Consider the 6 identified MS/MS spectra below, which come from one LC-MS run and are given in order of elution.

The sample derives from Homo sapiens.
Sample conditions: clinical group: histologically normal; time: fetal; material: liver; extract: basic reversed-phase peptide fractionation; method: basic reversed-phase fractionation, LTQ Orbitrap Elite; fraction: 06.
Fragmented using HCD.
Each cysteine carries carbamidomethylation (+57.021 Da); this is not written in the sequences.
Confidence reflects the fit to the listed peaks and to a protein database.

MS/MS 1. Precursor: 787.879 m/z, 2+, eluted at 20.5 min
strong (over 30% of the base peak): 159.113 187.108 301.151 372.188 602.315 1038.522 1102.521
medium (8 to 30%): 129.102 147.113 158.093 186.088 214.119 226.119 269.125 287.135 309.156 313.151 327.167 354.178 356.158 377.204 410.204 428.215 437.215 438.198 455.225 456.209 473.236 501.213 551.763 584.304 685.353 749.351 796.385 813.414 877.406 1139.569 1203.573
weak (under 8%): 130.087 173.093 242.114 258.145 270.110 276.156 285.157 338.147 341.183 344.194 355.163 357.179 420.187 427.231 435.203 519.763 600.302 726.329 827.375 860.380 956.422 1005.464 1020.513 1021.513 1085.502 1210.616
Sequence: SVNATPQQM(ox)PQTEK
Reliability: 99%
Alternative assignments: none in contention
Formula: C64H107N19O25S
Monoisotopic mass: 1573.7406 Da
Protein's organism: Homo sapiens
Matched peaks:
- 602.315: y5
- 1038.522: y9-CH4SO
- 301.151: b3
- 1102.521: y9
- 159.113: a2
- 372.188: b4
- 187.108: b2
- 186.088: int(NA)
- 501.213: int(PQQM(ox))
- 354.178: b4-H2O
- 287.135: int(NAT)
- 226.119: int(PQ)
- 551.763: y9^2
- 269.125: int(NAT-H2O)
- 749.351: y6
- 377.204: y3
- 455.225: b5-H2O
- 158.093: int(NA-CO)
- 473.236: b5
- 456.209: b5-NH3
- 685.353: y6-CH4SO
- 877.406: y7
- 813.414: y7-CH4SO
- 1203.573: y10
- 147.113: y1
- 309.156: int(TPQ-H2O)
- 327.167: int(TPQ)
- 584.304: y5-H2O
- 129.102: y1-H2O
- 1139.569: y10-CH4SO
- 214.119: int(VN)
- 860.380: y7-NH3
- 344.194: a4
- 258.145: y2-H2O
- 1005.464: y8
- 519.763: y9-CH4SO^2
- 1210.616: y11-CH4SO
- 130.087: y1-NH3
- 276.156: y2
- 173.093: int(AT)
- 355.163: b4-NH3
- 726.329: int(PQQM(ox)PQ)
- 956.422: b9-NH3
- 1085.502: y9-NH3
- 285.157: int(VNA)

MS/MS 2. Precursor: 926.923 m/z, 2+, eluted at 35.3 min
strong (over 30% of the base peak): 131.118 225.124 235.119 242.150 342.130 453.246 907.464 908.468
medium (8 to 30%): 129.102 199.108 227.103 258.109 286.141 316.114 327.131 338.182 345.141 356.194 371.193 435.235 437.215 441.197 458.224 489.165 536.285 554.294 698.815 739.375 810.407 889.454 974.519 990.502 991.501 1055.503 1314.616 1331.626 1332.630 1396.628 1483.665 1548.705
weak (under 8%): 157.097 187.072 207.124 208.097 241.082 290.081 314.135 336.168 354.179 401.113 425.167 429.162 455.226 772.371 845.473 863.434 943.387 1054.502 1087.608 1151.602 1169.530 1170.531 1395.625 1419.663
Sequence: LQESPEDM(ox)PAGQTPHTV
Reliability: 99%
Alternative assignments: none in contention
Formula: C77H121N21O30S
Monoisotopic mass: 1851.8309 Da
Protein's organism: Homo sapiens
Matched peaks:
- 242.150: b2
- 453.246: y4
- 908.468: y9 isotope
- 907.464: y9
- 235.119: int(PH)
- 342.130: int(PED)
- 225.124: b2-NH3
- 371.193: b3
- 356.194: y3
- 435.235: y4-H2O
- 489.165: int(PEDM(ox))
- 554.294: y5
- 739.375: y7
- 345.141: int(QES)
- 227.103: int(PE)
- 258.109: int(QE)
- 338.182: y3-H2O
- 889.454: y9-H2O
- 991.501: y10-CH4SO isotope
- 458.224: b4
- 990.502: y10-CH4SO
- 1331.626: y13-CH4SO
- 327.131: int(QES-H2O)
- 536.285: y5-H2O
- 437.215: int(TPHT)
- 199.108: int(TP)
- 810.407: y8
- 441.197: b4-NH3
- 429.162: int(SPED)
- 354.179: int(PAGQ)
- 1170.531: y11 isotope
- 336.168: int(TPH)
- 207.124: int(PH-CO)
- 1169.530: y11
- 1395.625: y13
- 455.226: int(PAGQT)
- 314.135: int(ESP)
- 1054.502: y10

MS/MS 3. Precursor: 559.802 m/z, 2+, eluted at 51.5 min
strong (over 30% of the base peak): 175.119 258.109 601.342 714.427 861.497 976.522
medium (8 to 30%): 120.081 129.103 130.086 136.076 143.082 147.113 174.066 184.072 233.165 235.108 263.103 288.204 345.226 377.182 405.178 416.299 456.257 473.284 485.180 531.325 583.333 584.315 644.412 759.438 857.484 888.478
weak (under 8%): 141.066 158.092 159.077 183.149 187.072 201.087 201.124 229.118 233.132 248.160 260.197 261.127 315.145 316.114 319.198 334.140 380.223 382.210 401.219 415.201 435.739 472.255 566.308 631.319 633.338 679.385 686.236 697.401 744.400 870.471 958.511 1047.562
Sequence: AADFIQQGIR
Reliability: 99%
Alternative assignments: none in contention
Formula: C49H79N15O15
Monoisotopic mass: 1117.5880 Da
Protein's organism: Homo sapiens
Matched peaks:
- 601.342: y5
- 258.109: b3
- 714.427: y6
- 976.522: y8
- 861.497: y7
- 175.119: y1
- 143.082: b2
- 473.284: y4
- 235.108: int(DF-CO)
- 120.081: immonium F
- 377.182: a4
- 345.226: y3
- 288.204: y2
- 584.315: y5-NH3
- 405.178: b4
- 263.103: int(DF)
- 456.257: y4-NH3
- 334.140: int(ADF)
- 158.092: y1-NH3
- 187.072: int(AD)
- 159.077: int(AD-CO)
- 1047.562: y9
- 697.401: y6-NH3
- 958.511: y8-H2O

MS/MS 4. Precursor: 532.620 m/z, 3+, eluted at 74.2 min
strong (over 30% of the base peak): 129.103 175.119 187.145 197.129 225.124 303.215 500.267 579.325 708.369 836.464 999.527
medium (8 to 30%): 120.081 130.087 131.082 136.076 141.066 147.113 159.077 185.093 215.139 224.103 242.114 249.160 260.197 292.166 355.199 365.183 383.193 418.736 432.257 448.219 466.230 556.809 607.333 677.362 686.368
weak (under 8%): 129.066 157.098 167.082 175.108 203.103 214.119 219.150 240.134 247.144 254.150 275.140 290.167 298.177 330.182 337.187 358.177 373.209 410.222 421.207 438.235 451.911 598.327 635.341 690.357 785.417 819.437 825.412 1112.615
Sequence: (pyro)-QLGTTIYKEFEKR
Reliability: 99%
Alternative assignments: none in contention
Formula: C73H114N18O22
Monoisotopic mass: 1594.8355 Da
Protein's organism: Homo sapiens
Matched peaks:
- 197.129: a2
- 708.369: y5
- 999.527: y7
- 187.145: int(TI-CO)
- 836.464: y6
- 500.267: y7^2
- 579.325: y4
- 303.215: y2
- 225.124: b2
- 175.119: y1
- 292.166: int(YK)
- 607.333: y9^2
- 136.076: immonium Y
- 131.082: int(GT-CO)
- 466.230: b5-H2O
- 686.368: y11^2
- 418.736: y6^2
- 432.257: y3
- 556.809: y8^2
- 215.139: int(TI)
- 120.081: immonium F
- 159.077: int(GT)
- 355.199: a4
- 383.193: b4
- 365.183: b4-H2O
- 141.066: int(GT-H2O)
- 677.362: y11-H2O^2
- 185.093: int(TT-H2O)
- 410.222: y6-NH3^2
- 598.327: y9-H2O^2
- 690.357: y5-H2O
- 1112.615: y8
- 290.167: y4^2
- 421.207: int(YKE)
- 819.437: y6-NH3
- 254.150: a3
- 203.103: int(TT)
- 175.108: int(TT-CO)
- 373.209: int(LGTT)

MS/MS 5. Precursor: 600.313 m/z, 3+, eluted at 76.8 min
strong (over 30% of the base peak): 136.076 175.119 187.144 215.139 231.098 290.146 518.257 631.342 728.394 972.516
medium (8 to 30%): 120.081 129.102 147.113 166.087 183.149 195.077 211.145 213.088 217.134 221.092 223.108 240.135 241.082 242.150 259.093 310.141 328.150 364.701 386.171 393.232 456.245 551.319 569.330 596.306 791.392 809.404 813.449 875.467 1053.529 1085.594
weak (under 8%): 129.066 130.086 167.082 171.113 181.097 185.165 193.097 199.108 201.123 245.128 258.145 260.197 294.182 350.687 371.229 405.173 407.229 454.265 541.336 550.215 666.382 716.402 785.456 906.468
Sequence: EEPTEKLPFPIIDDR
Reliability: 99%
Alternative assignments: none in contention
Formula: C81H127N19O27
Monoisotopic mass: 1797.9149 Da
Protein's organism: Homo sapiens
Matched peaks:
- 728.394: y6
- 972.516: y8
- 290.146: y2
- 518.257: y4
- 231.098: a2
- 175.119: y1
- 631.342: y5
- 809.404: b7-H2O
- 364.701: y6^2
- 569.330: int(PTEKL)
- 183.149: int(LP-CO)
- 456.245: int(PTEK)
- 241.082: b2-H2O
- 217.134: int(PF-CO)
- 120.081: immonium F
- 875.467: y7
- 211.145: int(LP)
- 259.093: b2
- 240.135: int(EK-H2O)
- 328.150: a3
- 1085.594: y9
- 1053.529: b9-H2O
- 405.173: y3
- 171.113: int(PT-CO)
- 199.108: int(PT)
- 258.145: int(EK)
- 666.382: int(PTEKLP)
- 181.097: int(PT-H2O)
- 371.229: int(EKL)
- 245.128: int(PF)

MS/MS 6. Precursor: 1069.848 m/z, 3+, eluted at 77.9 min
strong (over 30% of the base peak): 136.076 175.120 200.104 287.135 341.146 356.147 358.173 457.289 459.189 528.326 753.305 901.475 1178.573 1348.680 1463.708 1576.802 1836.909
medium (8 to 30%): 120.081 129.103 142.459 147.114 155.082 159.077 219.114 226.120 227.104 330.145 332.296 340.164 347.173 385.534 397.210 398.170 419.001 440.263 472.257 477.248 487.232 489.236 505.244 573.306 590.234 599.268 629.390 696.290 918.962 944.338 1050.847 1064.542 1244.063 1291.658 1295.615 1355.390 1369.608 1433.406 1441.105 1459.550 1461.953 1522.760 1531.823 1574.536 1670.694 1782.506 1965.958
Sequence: SAQAFLGPENPEEPYLDGINYNCVAPGKR at M+1
Reliability: 85%
Alternative assignments: anything else (15%)
Formula: C141H212N38O46S
Monoisotopic mass: 3205.5139 Da
Protein's organism: Homo sapiens
Matched peaks:
- 1348.680: y12
- 457.289: y4
- 1836.909: y16
- 358.173: b4
- 528.326: y5
- 1178.573: y10
- 175.120: y1
- 287.135: b3
- 341.146: b4-NH3
- 1463.708: y13
- 356.147: int(PEE)
- 200.104: int(AQ)
- 136.076: immonium Y
- 901.475: y8
- 1576.802: y14
- 155.082: int(GP)
- 477.248: a5
- 340.164: b4-H2O
- 1064.542: y9
- 159.077: b2
- 487.232: b5-H2O
- 227.104: int(PE)
- 398.170: int(GPEN)
- 505.244: b5
- 120.081: immonium F
- 696.290: int(PENPEE)
- 347.173: int(QAF)
- 226.120: int(APG)
- 918.962: y16^2
- 1965.958: y17
- 1291.658: y11
- 397.210: int(LGPE)
- 440.263: y4-NH3
- 489.236: int(PYLD)
- 219.114: int(AF)